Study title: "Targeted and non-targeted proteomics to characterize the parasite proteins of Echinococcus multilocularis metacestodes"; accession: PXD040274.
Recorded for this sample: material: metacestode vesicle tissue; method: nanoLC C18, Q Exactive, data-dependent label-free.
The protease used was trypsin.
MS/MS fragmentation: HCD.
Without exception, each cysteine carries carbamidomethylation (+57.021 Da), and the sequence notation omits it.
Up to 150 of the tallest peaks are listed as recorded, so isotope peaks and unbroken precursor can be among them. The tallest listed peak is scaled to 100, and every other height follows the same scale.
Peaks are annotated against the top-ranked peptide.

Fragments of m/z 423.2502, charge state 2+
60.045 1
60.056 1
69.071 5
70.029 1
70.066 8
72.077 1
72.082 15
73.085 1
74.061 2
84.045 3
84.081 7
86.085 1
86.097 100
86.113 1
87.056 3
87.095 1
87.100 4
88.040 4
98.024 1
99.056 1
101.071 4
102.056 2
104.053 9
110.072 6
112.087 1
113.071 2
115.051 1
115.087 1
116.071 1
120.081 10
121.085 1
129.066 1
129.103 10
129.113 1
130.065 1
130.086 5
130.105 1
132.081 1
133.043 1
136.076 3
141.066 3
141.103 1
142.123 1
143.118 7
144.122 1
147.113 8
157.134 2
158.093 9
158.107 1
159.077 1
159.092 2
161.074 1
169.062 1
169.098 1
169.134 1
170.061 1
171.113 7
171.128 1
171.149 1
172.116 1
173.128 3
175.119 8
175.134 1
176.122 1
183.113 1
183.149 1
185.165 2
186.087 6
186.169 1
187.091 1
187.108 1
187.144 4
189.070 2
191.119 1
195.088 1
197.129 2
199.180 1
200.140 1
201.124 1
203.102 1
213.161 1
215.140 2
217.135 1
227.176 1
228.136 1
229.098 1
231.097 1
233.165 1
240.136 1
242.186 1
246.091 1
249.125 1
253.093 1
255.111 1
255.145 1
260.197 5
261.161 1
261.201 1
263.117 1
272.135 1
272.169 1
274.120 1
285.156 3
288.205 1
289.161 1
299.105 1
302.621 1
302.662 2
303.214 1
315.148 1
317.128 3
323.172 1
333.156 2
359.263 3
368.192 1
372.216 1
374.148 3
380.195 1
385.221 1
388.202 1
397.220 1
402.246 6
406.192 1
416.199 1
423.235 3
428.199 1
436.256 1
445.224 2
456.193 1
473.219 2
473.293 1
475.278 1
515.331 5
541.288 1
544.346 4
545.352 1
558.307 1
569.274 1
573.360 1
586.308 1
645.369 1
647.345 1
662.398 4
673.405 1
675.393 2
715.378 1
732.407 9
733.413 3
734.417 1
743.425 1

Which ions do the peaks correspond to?
72.082 [imm(V)] | 73.085 [imm(V) isotope] | 84.045 [imm(Q-NH3)] | 84.081 [imm(K-NH3)] | 86.097 [imm(L/I)] | 87.056 [a(1)] | 101.071 [imm(Q)] | 104.053 [imm(M)] | 129.103 [y(1)-H2O] | 130.086 [y(1)-NH3] | 147.113 [y(1)] | 185.165 [internal-VL-CO] | 186.169 [internal-VL-CO isotope] | 199.180 [internal-LI-CO] | 200.140 [internal-QV-CO] | 213.161 [internal-VL] | 227.176 [internal-LI] | 228.136 [internal-QV] | 242.186 [y(2)-H2O] | 246.091 [b(2)] | 260.197 [y(2)] | 261.201 [y(2) isotope] | 374.148 [b(3)] | 445.224 [a(4)] | 456.193 [b(4)-NH3] | 473.219 [b(4)] | 558.307 [a(5)] | 569.274 [b(5)-NH3] | 586.308 [b(5)]

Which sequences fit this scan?
NMQVLIK
Match probability: 0.95